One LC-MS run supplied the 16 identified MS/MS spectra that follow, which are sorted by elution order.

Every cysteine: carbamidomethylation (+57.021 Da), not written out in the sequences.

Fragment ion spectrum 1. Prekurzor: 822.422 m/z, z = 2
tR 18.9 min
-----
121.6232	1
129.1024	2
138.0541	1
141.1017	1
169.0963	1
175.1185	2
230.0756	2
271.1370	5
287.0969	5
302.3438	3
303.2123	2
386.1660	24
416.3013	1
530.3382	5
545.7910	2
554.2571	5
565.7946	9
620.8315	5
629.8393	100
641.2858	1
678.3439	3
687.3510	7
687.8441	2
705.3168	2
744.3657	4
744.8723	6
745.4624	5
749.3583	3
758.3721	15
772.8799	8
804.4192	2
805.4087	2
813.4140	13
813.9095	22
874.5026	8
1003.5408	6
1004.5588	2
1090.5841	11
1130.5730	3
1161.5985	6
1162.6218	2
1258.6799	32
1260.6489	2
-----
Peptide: VGNDPASEESKNLRK - secure, 99%
Modified residues: none
Matched intensity: 86%
Matched peaks:
y11^2: 629.84
y11: 1258.68
b4: 386.17
precursor-NH3^2: 813.91
precursor-H2O^2: 813.41
y9: 1090.58
y14^2: 772.88
y7: 874.50
y12^2: 687.35
y8: 1003.54
y13^2 M+1: 744.87
y10: 1161.60
y4: 530.34
internal GND: 287.10
y11-H2O^2: 620.83
b3: 271.14
y6: 745.46
b6: 554.26
y13^2: 744.37
y12-H2O^2: 678.34
b14^2: 749.36
internal ND: 230.08
a2: 129.10
y2: 303.21
y9^2: 545.79
b7: 641.29
internal PA-CO: 141.10
y3: 416.30
internal PA: 169.10

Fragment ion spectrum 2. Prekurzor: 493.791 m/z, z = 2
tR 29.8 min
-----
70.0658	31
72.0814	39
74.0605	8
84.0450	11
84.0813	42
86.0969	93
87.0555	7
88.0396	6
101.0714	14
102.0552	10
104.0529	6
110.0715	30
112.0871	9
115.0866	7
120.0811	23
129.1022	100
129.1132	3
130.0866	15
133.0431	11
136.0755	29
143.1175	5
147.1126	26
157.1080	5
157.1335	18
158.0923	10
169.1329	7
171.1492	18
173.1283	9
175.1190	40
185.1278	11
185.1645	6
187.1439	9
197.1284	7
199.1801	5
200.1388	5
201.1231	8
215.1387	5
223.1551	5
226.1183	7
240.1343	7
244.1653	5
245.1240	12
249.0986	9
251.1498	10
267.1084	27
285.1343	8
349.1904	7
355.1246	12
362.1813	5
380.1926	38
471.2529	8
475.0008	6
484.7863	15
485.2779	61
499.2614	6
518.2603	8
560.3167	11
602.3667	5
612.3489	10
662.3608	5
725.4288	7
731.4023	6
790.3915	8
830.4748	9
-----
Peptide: RVENILSR - secure, 99%
Modified residues: none
Matched intensity: 36%
Matched peaks:
imm. L/I: 86.10
precursor-NH3^2: 485.28
y1: 175.12
imm. V: 72.08
precursor-H2O^2: 484.79
y2-NH3: 245.12
imm. E-H2O: 84.05
y1-NH3: 158.09
imm. E: 102.06
b5: 612.35
y7: 830.47
imm. R-NH3: 112.09
b6: 725.43
imm. N: 87.06
b4: 499.26
y6: 731.40
y1-H2O: 157.11
y5: 602.37
a1: 129.11

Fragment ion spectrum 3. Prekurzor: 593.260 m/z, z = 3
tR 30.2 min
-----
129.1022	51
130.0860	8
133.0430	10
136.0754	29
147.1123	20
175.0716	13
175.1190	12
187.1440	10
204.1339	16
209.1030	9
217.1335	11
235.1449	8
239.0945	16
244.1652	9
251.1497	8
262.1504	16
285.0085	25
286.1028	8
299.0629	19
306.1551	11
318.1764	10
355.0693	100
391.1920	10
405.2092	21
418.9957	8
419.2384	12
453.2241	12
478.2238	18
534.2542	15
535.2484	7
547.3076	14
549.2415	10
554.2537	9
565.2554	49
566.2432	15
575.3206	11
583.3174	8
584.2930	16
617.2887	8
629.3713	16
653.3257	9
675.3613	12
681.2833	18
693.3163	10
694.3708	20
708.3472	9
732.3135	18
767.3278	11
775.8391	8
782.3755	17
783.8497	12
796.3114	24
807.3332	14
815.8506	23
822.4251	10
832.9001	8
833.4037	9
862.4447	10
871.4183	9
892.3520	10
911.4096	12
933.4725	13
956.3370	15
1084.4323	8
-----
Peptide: FPAHLQQCDM(+15.99)ESNGK - secure, 99%
Modified residues: oxidation on M10
Matched intensity: 40%
Matched peaks:
y1-H2O: 129.10
y7: 796.31
y14^2: 815.85
y4: 405.21
y1: 147.11
b6: 694.37
y6: 681.28
y7-CH4SO: 732.31
y2: 204.13
y8: 956.34
y5: 534.25
b14-H2O^2: 807.33
y14-CH4SO^2: 783.85
internal PAHL: 419.24
internal PAHLQQ: 675.36
b4: 453.22
y13^2: 767.33
internal PAH: 306.16
a2: 217.13
imm. C(cam): 133.04
y3: 318.18
b9^2: 549.24
b7: 822.43
y1-NH3: 130.09
y6-CH4SO: 617.29

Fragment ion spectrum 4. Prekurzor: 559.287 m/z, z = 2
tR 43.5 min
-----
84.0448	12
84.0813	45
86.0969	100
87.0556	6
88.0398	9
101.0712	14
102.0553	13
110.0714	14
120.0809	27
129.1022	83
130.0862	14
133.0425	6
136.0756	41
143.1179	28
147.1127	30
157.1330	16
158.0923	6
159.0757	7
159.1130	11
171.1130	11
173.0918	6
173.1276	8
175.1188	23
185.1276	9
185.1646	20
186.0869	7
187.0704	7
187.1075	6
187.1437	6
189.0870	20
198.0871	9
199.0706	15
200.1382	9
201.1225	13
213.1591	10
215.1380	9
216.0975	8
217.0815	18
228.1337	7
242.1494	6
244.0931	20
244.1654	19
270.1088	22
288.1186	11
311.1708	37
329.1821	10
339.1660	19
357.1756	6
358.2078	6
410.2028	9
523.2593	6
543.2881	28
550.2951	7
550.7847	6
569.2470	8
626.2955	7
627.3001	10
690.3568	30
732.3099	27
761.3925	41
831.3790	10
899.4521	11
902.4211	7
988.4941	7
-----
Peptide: EGGIAFGQNPK - secure, 99%
Modified residues: none
Matched intensity: 53%
Matched peaks:
imm. L/I: 86.10
y1-H2O: 129.10
imm. K-NH3: 84.08
y7: 761.39
y6: 690.36
y1: 147.11
y5: 543.29
imm. F: 120.08
b3: 244.09
b4-H2O: 339.17
y2: 244.17
imm. Q: 101.07
y1-NH3: 130.09
a1: 102.06
imm. E-H2O: 84.04
a4: 329.18
b5-H2O: 410.20
a3: 216.10
a2: 159.08
internal GGI: 228.13
b2: 187.07
y3: 358.21
internal GIA: 242.15
imm. N: 87.06
b4: 357.18

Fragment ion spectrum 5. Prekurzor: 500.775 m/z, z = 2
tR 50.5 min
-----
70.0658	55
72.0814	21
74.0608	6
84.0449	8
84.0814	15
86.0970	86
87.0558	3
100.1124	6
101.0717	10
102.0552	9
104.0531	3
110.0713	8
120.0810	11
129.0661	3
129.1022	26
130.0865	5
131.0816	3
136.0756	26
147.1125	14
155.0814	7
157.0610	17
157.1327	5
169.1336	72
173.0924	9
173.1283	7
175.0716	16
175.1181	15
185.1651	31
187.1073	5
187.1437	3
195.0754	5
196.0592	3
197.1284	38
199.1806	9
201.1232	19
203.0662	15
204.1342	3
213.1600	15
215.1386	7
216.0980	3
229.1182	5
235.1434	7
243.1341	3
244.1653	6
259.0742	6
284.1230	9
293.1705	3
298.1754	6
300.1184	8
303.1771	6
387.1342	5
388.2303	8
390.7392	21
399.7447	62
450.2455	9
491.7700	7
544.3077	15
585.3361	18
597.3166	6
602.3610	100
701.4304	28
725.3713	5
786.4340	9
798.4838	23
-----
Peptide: SDPVTLNVR - secure, 99%
Modified residues: none
Matched intensity: 65%
Protein: Cell adhesion molecule CEACAM7 (CEACAM7, Q14002)
Matched peaks:
y5: 602.36
imm. L/I: 86.10
internal PV-CO: 169.13
y7^2: 399.74
imm. P: 70.07
internal PV: 197.13
y6: 701.43
y7: 798.48
y7-H2O^2: 390.74
imm. V: 72.08
internal VT: 201.12
y5-NH3: 585.34
a2: 175.07
y1: 175.12
b2: 203.07
y3: 388.23
b3: 300.12
internal TL: 215.14
internal VT-CO: 173.13
precursor-H2O^2: 491.77
imm. T: 74.06
internal PVT: 298.18
internal TL-CO: 187.14
imm. N: 87.06
y5-NH3^2: 293.17

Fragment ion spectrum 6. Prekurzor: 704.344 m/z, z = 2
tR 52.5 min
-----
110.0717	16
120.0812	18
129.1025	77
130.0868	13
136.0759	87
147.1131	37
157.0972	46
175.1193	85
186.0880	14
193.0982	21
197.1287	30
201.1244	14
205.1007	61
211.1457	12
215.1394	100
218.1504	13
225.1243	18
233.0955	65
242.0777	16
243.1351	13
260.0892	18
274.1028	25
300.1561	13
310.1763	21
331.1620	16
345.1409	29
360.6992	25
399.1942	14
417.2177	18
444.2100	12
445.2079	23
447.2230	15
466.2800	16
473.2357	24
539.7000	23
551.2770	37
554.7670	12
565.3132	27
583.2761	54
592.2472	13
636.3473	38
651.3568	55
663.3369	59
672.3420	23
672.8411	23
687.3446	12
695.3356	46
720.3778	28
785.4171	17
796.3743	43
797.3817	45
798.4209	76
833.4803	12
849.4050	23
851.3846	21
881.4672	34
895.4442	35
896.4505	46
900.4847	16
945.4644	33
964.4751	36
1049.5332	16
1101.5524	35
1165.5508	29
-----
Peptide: ASDAVLM(+15.99)GSIGGDAK - probable, 90%
Modified residues: oxidation on M7
Matched intensity: 20%
Matched peaks:
y1-H2O: 129.10
precursor-H2O^2: 695.34
y1: 147.11
y10: 964.48
b4: 345.14
b3: 274.10
precursor-CH4SO^2 M+1: 672.84
precursor-CH4SO^2: 672.34
y9: 851.38
y10-CH4SO: 900.48
y5: 447.22
y2-NH3: 201.12
y1-NH3: 130.09
y2: 218.15
b5: 444.21
Likely also present: EIGYMYGQYKR/2 at m/z 704.34, with y1 175.12, b2 243.14, b3 300.16, y3 466.28, y5 651.36, y7 945.46, y9 1165.55

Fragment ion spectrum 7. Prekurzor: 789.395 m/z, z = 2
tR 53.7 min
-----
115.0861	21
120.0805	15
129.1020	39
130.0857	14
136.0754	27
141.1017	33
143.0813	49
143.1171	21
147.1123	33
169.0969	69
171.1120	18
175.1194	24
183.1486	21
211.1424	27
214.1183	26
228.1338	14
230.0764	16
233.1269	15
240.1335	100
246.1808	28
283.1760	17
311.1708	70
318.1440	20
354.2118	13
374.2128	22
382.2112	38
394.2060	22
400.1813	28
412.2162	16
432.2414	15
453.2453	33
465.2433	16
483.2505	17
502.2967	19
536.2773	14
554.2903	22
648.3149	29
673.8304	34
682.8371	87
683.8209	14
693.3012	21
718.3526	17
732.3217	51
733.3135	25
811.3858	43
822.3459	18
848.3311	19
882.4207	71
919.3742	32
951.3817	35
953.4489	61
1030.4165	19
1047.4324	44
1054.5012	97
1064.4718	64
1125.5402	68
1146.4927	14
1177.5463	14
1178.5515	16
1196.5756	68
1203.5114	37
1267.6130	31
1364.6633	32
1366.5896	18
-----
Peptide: AAAPAAATAAYSEADVK - secure, 99%
Modified residues: none
Matched intensity: 62%
Matched peaks:
internal AAP: 240.13
y10: 1054.50
y14^2: 682.84
y8: 882.42
b4: 311.17
internal AP: 169.10
y11: 1125.54
y12: 1196.58
y9: 953.45
b2: 143.08
y7: 811.39
y1-H2O: 129.10
b5: 382.21
y14-H2O^2: 673.83
b6: 453.25
internal AP-CO: 141.10
y1: 147.11
y14: 1364.66
y13: 1267.61
y6: 648.31
y2: 246.18
imm. Y: 136.08
b3: 214.12
a2: 115.09
a4: 283.18
y15^2: 718.35
internal PAAAT: 412.22
y4: 432.24
y1-NH3: 130.09
a5: 354.21
Likely also present: LPYGVQADEDDAQR/2 at m/z 788.87, with y1 175.12, b2 211.14, y3 374.21, y6 733.31, y7 848.33, y8 919.37, y9 1047.43, y10 1146.49, b11 1203.51, y12 1366.59

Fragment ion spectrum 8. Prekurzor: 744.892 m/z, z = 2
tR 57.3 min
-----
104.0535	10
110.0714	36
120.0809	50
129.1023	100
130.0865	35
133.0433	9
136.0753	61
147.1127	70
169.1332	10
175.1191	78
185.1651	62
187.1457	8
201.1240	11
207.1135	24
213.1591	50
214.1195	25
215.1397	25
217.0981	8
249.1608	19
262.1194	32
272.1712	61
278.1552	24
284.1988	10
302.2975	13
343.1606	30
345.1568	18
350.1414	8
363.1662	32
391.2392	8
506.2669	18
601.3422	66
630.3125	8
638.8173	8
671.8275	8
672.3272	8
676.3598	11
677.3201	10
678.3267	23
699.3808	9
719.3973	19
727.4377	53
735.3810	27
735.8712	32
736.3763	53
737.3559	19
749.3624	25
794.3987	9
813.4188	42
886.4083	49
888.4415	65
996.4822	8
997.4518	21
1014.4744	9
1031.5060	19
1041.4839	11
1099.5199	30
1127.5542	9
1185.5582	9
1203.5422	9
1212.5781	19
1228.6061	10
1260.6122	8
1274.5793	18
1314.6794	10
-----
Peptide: IVCFRPDLNAQR - probable, 90%
Modified residues: only the fixed ones
Matched intensity: 32%
Matched peaks:
y1: 175.12
y5: 601.34
b7: 888.44
a2: 185.17
precursor-NH3^2: 736.38
b2: 213.16
imm. F: 120.08
y7: 813.42
internal DLN: 343.16
b5: 676.36
b11: 1314.68
imm. C(cam): 133.04
y10^2: 638.82
Likely also present: FNTLQHAGDDLMK/2 at m/z 745.36, with y1 147.11, b2 262.12, y2 278.16, b3 363.17, y3 391.24, y4 506.27, y8 886.41, y9 1014.47, y10 1127.55, y11 1228.61

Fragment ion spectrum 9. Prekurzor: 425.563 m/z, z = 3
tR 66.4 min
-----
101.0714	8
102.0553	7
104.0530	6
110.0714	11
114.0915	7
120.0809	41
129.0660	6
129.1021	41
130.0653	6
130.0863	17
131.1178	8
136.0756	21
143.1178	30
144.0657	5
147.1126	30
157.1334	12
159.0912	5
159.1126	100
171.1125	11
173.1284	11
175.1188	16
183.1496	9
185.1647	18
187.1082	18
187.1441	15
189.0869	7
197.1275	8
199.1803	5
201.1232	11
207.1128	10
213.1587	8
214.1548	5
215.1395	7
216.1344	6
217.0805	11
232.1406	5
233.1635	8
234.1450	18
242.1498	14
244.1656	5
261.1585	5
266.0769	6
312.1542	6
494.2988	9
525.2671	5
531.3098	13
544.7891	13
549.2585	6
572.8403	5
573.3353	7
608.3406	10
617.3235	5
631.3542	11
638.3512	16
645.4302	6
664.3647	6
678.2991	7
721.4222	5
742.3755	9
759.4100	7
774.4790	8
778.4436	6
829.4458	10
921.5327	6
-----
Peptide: SVDTIQHFLSK - secure, 99%
Modified residues: none
Matched intensity: 43%
Matched peaks:
a2: 159.11
y1-H2O: 129.10
imm. F: 120.08
y1: 147.11
b2: 187.11
y2: 234.15
y1-NH3: 130.09
y9^2: 544.79
y5: 631.35
imm. H: 110.07
y4: 494.30
imm. Q: 101.07
y6: 759.41
y2-H2O: 216.13

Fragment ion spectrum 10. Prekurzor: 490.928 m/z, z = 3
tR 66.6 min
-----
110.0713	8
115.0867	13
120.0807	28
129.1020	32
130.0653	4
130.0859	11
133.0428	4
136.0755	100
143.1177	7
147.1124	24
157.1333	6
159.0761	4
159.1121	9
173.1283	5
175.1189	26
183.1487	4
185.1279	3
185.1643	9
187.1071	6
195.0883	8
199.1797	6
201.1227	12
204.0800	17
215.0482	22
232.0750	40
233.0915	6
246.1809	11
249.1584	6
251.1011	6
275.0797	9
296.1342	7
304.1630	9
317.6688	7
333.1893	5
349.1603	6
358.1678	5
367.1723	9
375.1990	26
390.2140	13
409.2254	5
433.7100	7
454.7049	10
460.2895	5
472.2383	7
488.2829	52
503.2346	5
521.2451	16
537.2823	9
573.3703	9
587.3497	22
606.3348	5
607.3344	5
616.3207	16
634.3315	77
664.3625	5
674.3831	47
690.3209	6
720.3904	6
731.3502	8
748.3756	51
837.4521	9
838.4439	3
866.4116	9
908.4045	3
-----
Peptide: GHTAPGLYSVLAER - secure, 99%
Modified residues: none
Matched intensity: 55%
Matched peaks:
imm. Y: 136.08
b7: 634.33
y4: 488.28
y6: 674.38
y3: 375.20
y1: 175.12
y5: 587.35
b6: 521.25
b7-H2O: 616.32
internal SV-CO: 159.11
y7: 837.45
b9-H2O: 866.41
y2: 304.16
b4: 367.17
b2: 195.09
imm. H: 110.07
b7^2: 317.67
b3: 296.13
b9-H2O^2: 433.71
internal SV: 187.11
internal YS: 251.10
b4-H2O: 349.16
internal YS-H2O: 233.09
internal LA-CO: 157.13
b6-H2O: 503.23
y3-NH3: 358.17
a7: 606.33
internal LA: 185.13

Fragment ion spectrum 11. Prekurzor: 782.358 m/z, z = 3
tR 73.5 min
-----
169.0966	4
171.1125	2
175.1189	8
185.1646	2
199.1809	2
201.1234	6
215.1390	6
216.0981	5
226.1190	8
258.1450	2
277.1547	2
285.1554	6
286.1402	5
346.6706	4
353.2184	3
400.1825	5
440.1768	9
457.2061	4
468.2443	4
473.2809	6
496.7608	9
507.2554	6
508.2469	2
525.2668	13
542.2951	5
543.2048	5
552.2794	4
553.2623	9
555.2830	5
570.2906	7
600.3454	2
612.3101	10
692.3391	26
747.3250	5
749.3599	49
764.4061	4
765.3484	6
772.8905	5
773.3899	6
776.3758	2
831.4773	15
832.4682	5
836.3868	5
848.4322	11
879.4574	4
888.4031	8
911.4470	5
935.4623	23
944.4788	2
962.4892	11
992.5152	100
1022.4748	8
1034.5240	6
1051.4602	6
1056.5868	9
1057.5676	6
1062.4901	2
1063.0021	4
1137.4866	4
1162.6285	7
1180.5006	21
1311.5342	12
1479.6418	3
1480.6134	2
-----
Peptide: KIEGTEDDYEMVSVGPTTSMR - probable, 90%
Modified residues: none
Matched intensity: 33%
Matched peaks:
y7: 749.36
y6: 692.34
y9: 935.46
b10: 1180.50
b11: 1311.53
y8: 848.43
b8: 888.40
y1: 175.12
b9: 1051.46
y10: 1034.52
y6^2: 346.67
b13-H2O: 1479.64
b3-H2O: 353.22
b13-NH3: 1480.61

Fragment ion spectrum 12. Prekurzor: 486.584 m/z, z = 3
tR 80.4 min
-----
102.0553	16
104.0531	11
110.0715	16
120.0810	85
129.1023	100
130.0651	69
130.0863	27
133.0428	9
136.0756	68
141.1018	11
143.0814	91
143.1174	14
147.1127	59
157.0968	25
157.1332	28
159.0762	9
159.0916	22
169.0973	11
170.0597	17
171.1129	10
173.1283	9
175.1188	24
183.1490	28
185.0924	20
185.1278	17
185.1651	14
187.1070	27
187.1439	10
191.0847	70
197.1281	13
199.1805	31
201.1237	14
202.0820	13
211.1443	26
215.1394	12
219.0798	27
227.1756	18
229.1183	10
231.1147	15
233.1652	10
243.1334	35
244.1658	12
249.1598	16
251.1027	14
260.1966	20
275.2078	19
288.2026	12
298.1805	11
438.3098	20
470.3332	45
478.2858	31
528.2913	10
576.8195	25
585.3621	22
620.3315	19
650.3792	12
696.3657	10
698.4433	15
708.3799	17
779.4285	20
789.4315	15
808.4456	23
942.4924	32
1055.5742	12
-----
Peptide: SMSPLYEDFIKK - secure, 99%
Modified residues: none
Matched intensity: 38%
Matched peaks:
y1-H2O: 129.10
imm. F: 120.08
a2: 191.08
imm. Y: 136.08
y1: 147.11
y7: 942.49
y1-NH3: 130.09
b2: 219.08
y9^2: 576.82
y6: 779.43
y2: 275.21
y10^2: 620.33
imm. E: 102.06
y8: 1055.57
imm. M: 104.05
y8^2: 528.29

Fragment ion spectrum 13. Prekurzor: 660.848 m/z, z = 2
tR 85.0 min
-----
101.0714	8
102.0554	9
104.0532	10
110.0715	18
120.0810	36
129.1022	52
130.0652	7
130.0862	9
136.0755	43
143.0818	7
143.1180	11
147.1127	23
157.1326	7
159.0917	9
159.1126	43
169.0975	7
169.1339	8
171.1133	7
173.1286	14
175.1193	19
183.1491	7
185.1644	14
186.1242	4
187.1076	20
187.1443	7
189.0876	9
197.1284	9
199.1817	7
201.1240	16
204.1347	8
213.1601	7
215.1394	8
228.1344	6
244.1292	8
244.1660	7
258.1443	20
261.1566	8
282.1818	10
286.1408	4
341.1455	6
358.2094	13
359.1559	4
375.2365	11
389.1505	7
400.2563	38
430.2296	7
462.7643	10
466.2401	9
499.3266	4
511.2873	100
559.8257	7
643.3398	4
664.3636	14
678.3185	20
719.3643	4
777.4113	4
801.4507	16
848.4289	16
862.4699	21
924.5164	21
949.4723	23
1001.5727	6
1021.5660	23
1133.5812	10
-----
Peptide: STMSIGLADALNK - probable, 90%
Modified residues: none
Matched intensity: 16%
Matched peaks:
y1-H2O: 129.10
y1: 147.11
y8: 801.45
imm. M: 104.05
y1-NH3: 130.09
b2: 189.09
y2-NH3: 244.13
y2: 261.16
b4-H2O: 389.15
y10: 1001.57

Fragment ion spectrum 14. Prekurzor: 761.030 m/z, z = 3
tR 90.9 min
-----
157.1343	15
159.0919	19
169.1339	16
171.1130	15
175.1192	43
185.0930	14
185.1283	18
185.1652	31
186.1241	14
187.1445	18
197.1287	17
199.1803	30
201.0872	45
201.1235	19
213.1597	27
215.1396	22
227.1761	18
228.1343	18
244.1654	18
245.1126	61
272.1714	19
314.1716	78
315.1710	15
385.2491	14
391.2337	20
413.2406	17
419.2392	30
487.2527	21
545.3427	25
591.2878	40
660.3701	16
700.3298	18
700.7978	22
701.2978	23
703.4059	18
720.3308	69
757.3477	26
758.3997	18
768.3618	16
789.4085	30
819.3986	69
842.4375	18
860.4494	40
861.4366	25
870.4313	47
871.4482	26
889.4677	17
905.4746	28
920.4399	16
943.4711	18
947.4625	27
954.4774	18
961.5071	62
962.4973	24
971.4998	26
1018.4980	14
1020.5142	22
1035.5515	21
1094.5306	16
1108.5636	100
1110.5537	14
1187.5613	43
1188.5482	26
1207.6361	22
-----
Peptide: AIRDEDGITTDFQVEGDFPR - secure, 99%
Modified residues: none
Matched intensity: 29%
Matched peaks:
y6: 720.33
y7: 819.40
b8: 870.43
y1: 175.12
b11: 1187.56
y5: 591.29
y3: 419.24
y8: 947.46
b7: 757.35
y2: 272.17
b2: 185.13
a8: 842.44
b6: 700.33
y9: 1094.53
a2: 157.13

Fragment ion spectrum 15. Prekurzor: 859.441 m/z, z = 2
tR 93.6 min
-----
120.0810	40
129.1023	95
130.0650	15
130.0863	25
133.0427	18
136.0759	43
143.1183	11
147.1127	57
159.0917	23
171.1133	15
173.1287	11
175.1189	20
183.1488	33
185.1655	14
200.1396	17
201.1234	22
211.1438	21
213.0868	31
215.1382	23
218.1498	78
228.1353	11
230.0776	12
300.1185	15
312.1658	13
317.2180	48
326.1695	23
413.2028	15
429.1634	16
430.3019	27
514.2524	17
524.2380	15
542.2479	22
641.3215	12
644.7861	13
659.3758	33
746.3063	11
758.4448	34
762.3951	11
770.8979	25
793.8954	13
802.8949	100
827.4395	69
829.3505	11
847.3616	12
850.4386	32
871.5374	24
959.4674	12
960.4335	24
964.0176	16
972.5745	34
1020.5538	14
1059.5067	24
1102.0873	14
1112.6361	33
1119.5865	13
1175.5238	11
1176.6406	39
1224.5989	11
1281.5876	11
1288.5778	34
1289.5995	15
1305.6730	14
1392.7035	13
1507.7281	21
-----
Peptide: LPDSEGM(+15.99)TLVNDIVAK - secure, 99%
Modified residues: oxidation on M7
Matched intensity: 78%
Matched peaks:
y15^2: 802.89
y1-H2O: 129.10
y2: 218.15
precursor-CH4SO^2: 827.44
y1: 147.11
y3: 317.22
y11: 1176.64
y7: 758.44
y9: 972.57
b12: 1288.58
y6: 659.38
a2: 183.15
y11-CH4SO: 1112.64
precursor-H2O^2: 850.44
internal PD: 213.09
y4: 430.30
y15-CH4SO^2: 770.90
y1-NH3: 130.09
b9: 960.43
y8: 871.54
b10: 1059.51
internal TL: 215.14
b3: 326.17
y2-NH3: 201.12
b5: 542.25
b2: 211.14
y14: 1507.73
y2-H2O: 200.14
a5: 514.25
internal PDSE: 429.16
internal VA: 171.11
b5-H2O: 524.24
internal PDS: 300.12
b4: 413.20
y12: 1305.67
y15-H2O^2: 793.90
y13: 1392.70
b8: 847.36
internal ND: 230.08
internal VA-CO: 143.12
b8-H2O: 829.35
b7: 746.31

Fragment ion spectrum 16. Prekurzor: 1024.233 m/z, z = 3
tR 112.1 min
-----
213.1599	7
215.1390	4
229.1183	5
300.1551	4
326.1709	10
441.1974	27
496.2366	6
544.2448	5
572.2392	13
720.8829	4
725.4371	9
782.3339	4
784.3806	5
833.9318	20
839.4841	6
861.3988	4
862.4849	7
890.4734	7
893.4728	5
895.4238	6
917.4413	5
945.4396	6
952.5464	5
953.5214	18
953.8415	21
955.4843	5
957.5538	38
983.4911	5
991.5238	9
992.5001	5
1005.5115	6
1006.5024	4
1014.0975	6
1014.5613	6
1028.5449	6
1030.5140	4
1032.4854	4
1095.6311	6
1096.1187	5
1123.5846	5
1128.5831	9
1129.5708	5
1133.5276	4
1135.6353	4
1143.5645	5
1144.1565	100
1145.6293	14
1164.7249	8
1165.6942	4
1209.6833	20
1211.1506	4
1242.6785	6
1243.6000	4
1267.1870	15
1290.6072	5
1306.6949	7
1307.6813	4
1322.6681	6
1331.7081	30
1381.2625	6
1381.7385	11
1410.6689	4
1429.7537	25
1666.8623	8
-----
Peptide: VLPVEDM(+15.99)PFLPNGRPLDIVLNPLGVPSR - probable, 85% or VLPVEDMP(+15.99)FLPNGRPLDIVLNPLGVPSR - outside chance, 5%
Modified residues: oxidation on M7
Matched intensity: 37%
Matched peaks, assuming the first:
y18^2: 957.55
y24^2: 1331.71
internal PVED: 441.20
y26^2: 1429.75
y22^2: 1209.68
y26^3: 953.52
y23^2: 1267.19
internal PVE: 326.17
y7: 725.44
y11: 1164.72
b2: 213.16
y25^2: 1381.26
y19^2: 1014.10
y8: 839.48
y9: 952.55

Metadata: The protease used was trypsin.